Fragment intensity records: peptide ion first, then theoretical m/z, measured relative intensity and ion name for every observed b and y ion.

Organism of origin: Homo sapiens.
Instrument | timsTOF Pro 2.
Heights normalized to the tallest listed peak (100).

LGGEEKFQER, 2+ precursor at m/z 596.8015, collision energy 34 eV
x=304.162 y=100 = y2
x=432.220 y=47 = y3
x=579.289 y=53 = y4
x=707.383 y=91 = y5
x=836.426 y=100 = y6
x=1079.512 y=98 = y9

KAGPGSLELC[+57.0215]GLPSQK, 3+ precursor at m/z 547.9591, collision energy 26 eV
x=230.132 y=50 = y4(2+)
x=257.161 y=36 = b3
x=275.171 y=27 = y2
x=362.203 y=32 = y3
x=370.701 y=26 = b8(2+)
x=451.742 y=32 = y8(2+)
x=459.256 y=73 = y4
x=498.267 y=32 = b6
x=507.258 y=46 = b10(2+)
x=516.263 y=27 = y9(2+)
x=572.340 y=46 = y5
x=592.311 y=16 = b12(2+)
x=611.351 y=38 = b7
x=629.362 y=100 = y6
x=740.394 y=74 = b8
x=757.388 y=26 = y15(2+)
x=789.392 y=42 = y7
x=853.478 y=44 = b9
x=902.476 y=8 = y8
x=1013.508 y=16 = b10
x=1031.519 y=19 = y9
x=1070.530 y=15 = b11
x=1183.614 y=18 = b12

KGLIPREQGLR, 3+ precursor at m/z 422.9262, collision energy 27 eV
x=345.224 y=12 = y3
x=379.717 y=23 = y6(2+)
x=428.243 y=49 = y7(2+)
x=473.283 y=32 = y4
x=484.785 y=78 = y8(2+)
x=541.327 y=48 = y9(2+)
x=546.830 y=15 = b10(2+)
x=569.838 y=100 = y10(2+)
x=602.326 y=20 = y5
x=855.480 y=7 = y7

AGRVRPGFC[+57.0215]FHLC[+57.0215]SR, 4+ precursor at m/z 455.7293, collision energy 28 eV
x=268.136 y=14 = y4(2+)
x=285.167 y=18 = b3
x=336.666 y=48 = y5(2+)
x=347.709 y=37 = b7(2+)
x=422.182 y=44 = y3
x=501.259 y=81 = b9(2+)
x=535.266 y=100 = y4
x=574.793 y=16 = b10(2+)
x=592.260 y=31 = y9(2+)
x=672.325 y=14 = y5
x=819.393 y=16 = y6
x=979.424 y=15 = y7
x=1001.510 y=19 = b9
x=1148.578 y=9 = b10